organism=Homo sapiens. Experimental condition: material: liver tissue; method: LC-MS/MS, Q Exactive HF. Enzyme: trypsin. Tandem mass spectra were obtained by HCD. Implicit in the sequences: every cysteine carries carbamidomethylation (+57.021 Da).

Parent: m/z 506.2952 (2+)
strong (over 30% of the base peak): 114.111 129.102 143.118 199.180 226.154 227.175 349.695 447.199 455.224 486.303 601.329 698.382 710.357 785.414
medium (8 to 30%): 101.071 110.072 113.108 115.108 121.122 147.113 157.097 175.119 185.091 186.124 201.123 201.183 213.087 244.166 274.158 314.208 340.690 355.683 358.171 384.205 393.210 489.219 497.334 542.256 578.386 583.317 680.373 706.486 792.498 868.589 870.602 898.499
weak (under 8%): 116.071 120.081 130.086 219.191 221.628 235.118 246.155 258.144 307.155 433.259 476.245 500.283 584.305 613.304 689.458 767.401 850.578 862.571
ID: ILSPN[Deamidated]GGKPK
How sure: 99%
Modifications: deamidation on N5; Calculated monoisotopic mass: 1010.5760 Da; Cleavages seen: 7 of 9; Species: Homo sapiens; Observed mass: 1010.576 Da; Order not fixed by the main ion series: G6-K8
Fragment matches: y1 147.113 | y2 244.166 | y5 486.303 | y6 601.329 | y7 698.382 | y7 2+ 349.695 | y8 785.414 | y8 2+ 393.210 | y9 898.499 | b2 227.175 | b3 314.208 | y1-H2O 129.102 | y1-NH3 130.086 | y2-H2O 226.154 | y6-NH3 584.305 | y8-H2O 767.401 | y8-H2O 2+ 384.205 | a2 199.180 | internal SP-CO 157.097 | internal SP 185.091 | internal GK 186.124 | internal LS 201.123 | internal PN[Deamidated] 213.087 | internal N[Deamidated]GGK 358.171 | internal PN[Deamidated]GGK 455.224